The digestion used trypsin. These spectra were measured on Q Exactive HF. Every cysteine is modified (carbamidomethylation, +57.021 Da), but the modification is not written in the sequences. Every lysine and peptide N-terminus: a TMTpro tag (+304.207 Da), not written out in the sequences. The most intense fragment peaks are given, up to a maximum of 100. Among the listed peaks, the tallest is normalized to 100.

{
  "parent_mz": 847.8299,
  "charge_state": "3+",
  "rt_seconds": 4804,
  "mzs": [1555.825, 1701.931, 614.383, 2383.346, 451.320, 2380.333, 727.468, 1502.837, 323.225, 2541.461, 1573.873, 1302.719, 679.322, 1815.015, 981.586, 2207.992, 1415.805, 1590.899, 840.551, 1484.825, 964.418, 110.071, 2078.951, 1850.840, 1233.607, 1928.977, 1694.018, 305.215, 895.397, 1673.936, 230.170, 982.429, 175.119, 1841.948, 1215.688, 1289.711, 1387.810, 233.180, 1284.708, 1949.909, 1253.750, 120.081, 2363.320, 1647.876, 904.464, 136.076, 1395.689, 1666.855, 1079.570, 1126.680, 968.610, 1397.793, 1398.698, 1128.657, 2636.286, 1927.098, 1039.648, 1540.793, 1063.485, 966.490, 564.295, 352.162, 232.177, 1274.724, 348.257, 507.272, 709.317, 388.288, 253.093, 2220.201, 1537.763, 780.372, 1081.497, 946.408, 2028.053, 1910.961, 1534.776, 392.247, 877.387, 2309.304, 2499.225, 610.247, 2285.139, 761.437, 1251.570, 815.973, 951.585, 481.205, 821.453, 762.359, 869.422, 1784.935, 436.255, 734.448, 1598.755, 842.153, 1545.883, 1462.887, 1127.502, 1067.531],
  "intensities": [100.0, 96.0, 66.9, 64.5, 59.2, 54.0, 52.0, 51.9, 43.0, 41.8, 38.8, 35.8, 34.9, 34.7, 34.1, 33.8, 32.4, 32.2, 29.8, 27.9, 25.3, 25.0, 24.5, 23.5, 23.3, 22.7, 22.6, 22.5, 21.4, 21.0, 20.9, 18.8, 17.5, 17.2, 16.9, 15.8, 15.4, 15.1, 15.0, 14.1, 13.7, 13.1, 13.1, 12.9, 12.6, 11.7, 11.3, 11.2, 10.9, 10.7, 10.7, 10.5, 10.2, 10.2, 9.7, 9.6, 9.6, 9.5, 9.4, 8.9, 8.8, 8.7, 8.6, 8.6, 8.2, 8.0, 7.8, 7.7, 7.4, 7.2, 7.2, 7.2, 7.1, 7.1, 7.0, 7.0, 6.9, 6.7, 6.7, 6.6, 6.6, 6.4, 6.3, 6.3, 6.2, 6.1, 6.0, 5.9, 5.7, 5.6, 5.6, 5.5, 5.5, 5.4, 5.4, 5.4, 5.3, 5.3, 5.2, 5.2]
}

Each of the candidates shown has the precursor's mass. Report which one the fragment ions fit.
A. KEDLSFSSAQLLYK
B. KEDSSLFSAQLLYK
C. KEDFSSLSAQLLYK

Answer: C (KEDFSSLSAQLLYK).

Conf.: secure
What each peak is:
451.320	y1
614.383	y2
727.468	y3
840.551	y4
968.610	y5
1039.648	y6
1126.680	y7
981.586	b3
1128.657	b4
1215.688	b5
1302.719	b6
1415.805	b7
1502.837	b8
1573.873	b9
1701.931	b10
1815.015	b11
951.585	y5-NH3
1284.708	b6-H2O
1397.793	b7-H2O
1484.825	b8-H2O
1274.724	a6
1387.810	a7
1545.883	a9
1673.936	a10
842.153	prec-NH3^3
2541.461	prec
120.081	Imm-F
136.076	Imm-Y
305.215	cleaved tag